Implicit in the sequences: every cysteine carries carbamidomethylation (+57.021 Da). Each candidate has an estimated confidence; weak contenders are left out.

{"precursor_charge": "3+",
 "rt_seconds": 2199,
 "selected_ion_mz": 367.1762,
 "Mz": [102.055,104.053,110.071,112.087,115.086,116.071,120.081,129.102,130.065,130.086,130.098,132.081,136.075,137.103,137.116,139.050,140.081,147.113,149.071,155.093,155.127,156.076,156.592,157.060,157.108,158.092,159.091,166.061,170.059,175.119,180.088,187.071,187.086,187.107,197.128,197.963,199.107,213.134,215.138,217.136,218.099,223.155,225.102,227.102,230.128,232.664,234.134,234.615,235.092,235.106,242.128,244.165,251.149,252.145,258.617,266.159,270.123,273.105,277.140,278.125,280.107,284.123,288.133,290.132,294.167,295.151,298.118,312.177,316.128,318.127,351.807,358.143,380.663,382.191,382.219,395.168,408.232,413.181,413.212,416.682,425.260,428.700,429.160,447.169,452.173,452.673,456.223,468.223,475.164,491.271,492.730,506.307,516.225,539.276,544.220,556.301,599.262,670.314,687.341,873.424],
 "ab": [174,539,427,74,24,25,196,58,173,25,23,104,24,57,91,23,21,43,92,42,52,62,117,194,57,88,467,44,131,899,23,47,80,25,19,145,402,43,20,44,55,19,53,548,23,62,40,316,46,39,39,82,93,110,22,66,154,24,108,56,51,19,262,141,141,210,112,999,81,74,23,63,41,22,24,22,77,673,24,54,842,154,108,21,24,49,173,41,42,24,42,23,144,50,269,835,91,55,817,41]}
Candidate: PEWMMIHR
Chance of being right: 99%
Chemical formula: C49H74N14O11S2; Bond coverage: 6 of 7
Peaks accounted for: 312.177 y2, 175.119 y1, 425.260 y3, 556.301 y4, 687.341 y5, 413.181 b3, 227.102 b2, 104.053 imm(M), 159.091 imm(W), 110.071 imm(H), 199.107 a2, 544.220 b4, 288.133 int EW-CO, 295.151 y2-NH3, 102.055 imm(E), 428.700 y6-NH3^2, 516.225 a4, 290.132 int WM-CO, 294.167 y2-H2O, 156.592 y2^2, 298.118 int EW-H2O, 429.160 int EWM-H2O, 251.149 int IH, 158.092 y1-NH3, 316.128 int EW, 408.232 y3-NH3, 112.087 imm(R-NH3), 318.127 int WM, 157.108 y1-H2O, 670.314 y5-NH3, 539.276 y4-NH3, 213.134 y3^2, 492.730 y7-H2O^2, 873.424 y6, 395.168 b3-H2O, 382.191 int MIH, 447.169 int EWM, 223.155 int IH-CO

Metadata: This sample is of Homo sapiens origin. Sample conditions: strain: HEK293; material: cells; extract: total proteome; method: SILAC labelling; fraction: 05. The peptides come from proteins digested with trypsin. Precursors were fragmented using HCD.